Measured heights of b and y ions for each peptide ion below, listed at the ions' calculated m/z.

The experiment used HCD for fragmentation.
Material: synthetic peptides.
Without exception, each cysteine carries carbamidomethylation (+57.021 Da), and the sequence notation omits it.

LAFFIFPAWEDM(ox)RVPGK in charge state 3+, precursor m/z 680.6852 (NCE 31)
```
147.113 / 2% (y(1))
185.128 / 35% (b(2))
301.187 / 31% (y(3))
332.197 / 22% (b(3))
400.255 / 4% (y(4))
479.265 / 10% (b(4))
567.274 / 7% (y(9)++)
592.349 / 2% (b(5))
602.793 / 3% (y(10)++)
651.319 / 100% (y(11)++)
703.392 / 11% (y(6))
724.853 / 74% (y(12)++)
781.395 / 41% (y(13)++)
818.419 / 5% (y(7))
854.929 / 25% (y(14)++)
928.464 / 17% (y(15)++)
947.461 / 9% (y(8))
963.982 / 6% (y(16)++)
1133.541 / 7% (y(9))
1204.578 / 5% (y(10))
1301.631 / 23% (y(11))
1448.699 / 5% (y(12))
```

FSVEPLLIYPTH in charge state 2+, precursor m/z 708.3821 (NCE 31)
```
156.077 / 58% (y(1))
235.108 / 29% (b(2))
257.124 / 7% (y(2))
334.176 / 13% (b(3))
354.177 / 100% (y(3))
463.219 / 16% (b(4))
477.276 / 31% (y(8)++)
517.241 / 69% (y(4))
630.325 / 24% (y(5))
743.409 / 21% (y(6))
856.493 / 8% (y(7))
953.545 / 79% (y(8))
1082.588 / 16% (y(9))
1181.656 / 4% (y(10))
1268.688 / 4% (y(11))
```

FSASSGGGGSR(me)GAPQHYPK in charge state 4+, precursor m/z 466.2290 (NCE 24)
```
235.108 / 33% (b(2))
244.166 / 10% (y(2))
385.203 / 5% (y(6)++)
393.177 / 4% (b(4))
407.229 / 4% (y(3))
442.562 / 8% (y(13)+++)
461.569 / 26% (y(14)+++)
490.580 / 46% (y(15)+++)
519.590 / 36% (y(16)+++)
543.269 / 18% (y(17)+++)
544.288 / 3% (y(4))
572.280 / 11% (y(18)+++)
606.318 / 5% (y(11)++)
634.828 / 17% (y(12)++)
663.339 / 38% (y(13)++)
691.850 / 100% (y(14)++)
735.366 / 82% (y(15)++)
769.399 / 4% (y(6))
778.882 / 53% (y(16)++)
```

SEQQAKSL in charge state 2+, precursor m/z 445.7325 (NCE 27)
```
132.102 / 52% (y(1))
217.082 / 100% (b(2))
219.134 / 54% (y(2))
345.140 / 22% (b(3))
347.229 / 45% (y(3))
418.266 / 51% (y(4))
544.236 / 15% (b(5))
546.325 / 43% (y(5))
674.383 / 63% (y(6))
759.363 / 23% (b(7))
```

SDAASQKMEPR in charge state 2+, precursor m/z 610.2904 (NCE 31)
```
175.119 / 10% (y(1))
203.066 / 19% (b(2))
272.172 / 100% (y(2))
274.103 / 35% (b(3))
345.140 / 13% (b(4))
401.214 / 10% (y(3))
432.173 / 3% (b(5))
438.224 / 16% (y(7)++)
473.742 / 16% (y(8)++)
509.261 / 58% (y(9)++)
532.255 / 26% (y(4))
560.231 / 3% (b(6))
566.774 / 13% (y(10)++)
660.350 / 26% (y(5))
788.408 / 13% (y(6))
819.367 / 6% (b(8))
875.440 / 35% (y(7))
946.477 / 13% (y(8))
948.409 / 26% (b(9))
1017.515 / 6% (y(9))
```

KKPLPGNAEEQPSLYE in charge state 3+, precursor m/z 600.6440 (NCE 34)
```
129.102 / 17% (b(2)++)
148.060 / 100% (y(1))
257.197 / 9% (b(2))
311.124 / 98% (y(2))
403.748 / 3% (b(8)++)
467.334 / 16% (b(4))
468.269 / 7% (b(9)++)
532.790 / 13% (b(10)++)
564.387 / 2% (b(5))
596.820 / 53% (b(11)++)
608.293 / 4% (y(5))
645.346 / 5% (b(12)++)
688.862 / 23% (b(13)++)
735.451 / 2% (b(7))
745.404 / 26% (b(14)++)
806.488 / 2% (b(8))
826.936 / 4% (b(15)++)
935.531 / 3% (b(9))
1064.573 / 5% (b(10))
1192.632 / 9% (b(11))
```

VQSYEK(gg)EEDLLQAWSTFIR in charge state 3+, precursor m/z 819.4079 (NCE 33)
```
175.119 / 14% (y(1))
228.134 / 50% (b(2))
288.203 / 5% (y(2))
315.166 / 13% (b(3))
435.271 / 9% (y(3))
478.230 / 2% (b(4))
536.319 / 16% (y(4))
607.272 / 4% (b(5))
611.765 / 5% (b(9)++)
623.351 / 65% (y(5))
668.307 / 5% (b(10)++)
809.430 / 97% (y(6))
824.397 / 3% (b(13)++)
849.410 / 4% (b(6))
880.468 / 100% (y(7))
925.476 / 3% (y(14)++)
978.453 / 3% (b(7))
1008.526 / 83% (y(8))
1071.529 / 1% (y(16)++)
1107.495 / 4% (b(8))
1115.045 / 3% (y(17)++)
1121.610 / 26% (y(9))
1222.522 / 11% (b(9))
1234.694 / 6% (y(10))
1335.606 / 8% (b(10))
1349.721 / 8% (y(11))
1448.690 / 4% (b(11))
1478.764 / 6% (y(12))
1607.806 / 6% (y(13))
```

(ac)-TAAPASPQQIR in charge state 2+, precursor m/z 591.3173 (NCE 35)
```
175.119 / 10% (y(1))
215.103 / 14% (b(2))
286.140 / 10% (b(3))
288.203 / 2% (y(2))
321.190 / 6% (y(5)++)
364.706 / 2% (y(6)++)
416.262 / 3% (y(3))
448.751 / 13% (y(8)++)
544.320 / 3% (y(4))
641.373 / 29% (y(5))
728.405 / 26% (y(6))
799.442 / 18% (y(7))
896.495 / 100% (y(8))
967.532 / 3% (y(9))
```

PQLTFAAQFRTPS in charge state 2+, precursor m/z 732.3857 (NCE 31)
```
203.103 / 5% (y(2))
226.119 / 100% (b(2))
304.150 / 8% (y(3))
339.203 / 41% (b(3))
440.250 / 5% (b(4))
460.251 / 4% (y(4))
580.814 / 4% (b(10)++)
587.319 / 2% (b(5))
607.320 / 6% (y(5))
658.356 / 2% (b(6))
683.859 / 1% (y(12)++)
735.378 / 6% (y(6))
806.416 / 15% (y(7))
877.453 / 17% (y(8))
1024.521 / 16% (y(9))
1125.569 / 48% (y(10))
1160.621 / 3% (b(10))
1238.653 / 49% (y(11))
1366.711 / 5% (y(12))
```

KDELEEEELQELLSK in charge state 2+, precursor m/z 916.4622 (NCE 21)
```
147.113 / 22% (y(1))
234.145 / 100% (y(2))
244.129 / 41% (b(2))
347.229 / 61% (y(3))
373.172 / 21% (b(3))
460.313 / 34% (y(4))
486.256 / 38% (b(4))
589.356 / 27% (y(5))
615.298 / 44% (b(5))
686.809 / 44% (b(11)++)
717.414 / 32% (y(6))
743.351 / 25% (b(12)++)
744.341 / 32% (b(6))
799.893 / 15% (b(13)++)
830.498 / 32% (y(7))
843.409 / 16% (b(14)++)
852.415 / 6% (y(14)++)
873.384 / 33% (b(7))
959.541 / 36% (y(8))
1002.426 / 30% (b(8))
1088.583 / 35% (y(9))
1115.510 / 20% (b(9))
1217.626 / 39% (y(10))
1243.569 / 16% (b(10))
1346.669 / 37% (y(11))
1372.611 / 26% (b(11))
1459.753 / 21% (y(12))
1485.696 / 29% (b(12))
1588.795 / 20% (y(13))
1598.780 / 48% (b(13))
1685.812 / 10% (b(14))
1703.822 / 32% (y(14))
```

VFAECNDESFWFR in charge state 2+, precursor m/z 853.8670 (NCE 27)
```
175.119 / 20% (y(1))
247.144 / 100% (b(2))
318.181 / 48% (b(3))
322.187 / 47% (y(2))
447.224 / 18% (b(4))
508.267 / 50% (y(3))
607.254 / 4% (b(5))
630.759 / 29% (y(9)++)
655.335 / 27% (y(4))
695.280 / 10% (y(10)++)
721.297 / 2% (b(6))
730.799 / 17% (y(11)++)
742.367 / 49% (y(5))
804.333 / 23% (y(12)++)
836.324 / 6% (b(7))
871.410 / 34% (y(6))
965.367 / 3% (b(8))
986.437 / 35% (y(7))
1052.399 / 2% (b(9))
1100.480 / 60% (y(8))
1199.467 / 2% (b(10))
1260.510 / 97% (y(9))
1385.547 / 1% (b(11))
1389.553 / 57% (y(10))
1460.590 / 85% (y(11))
```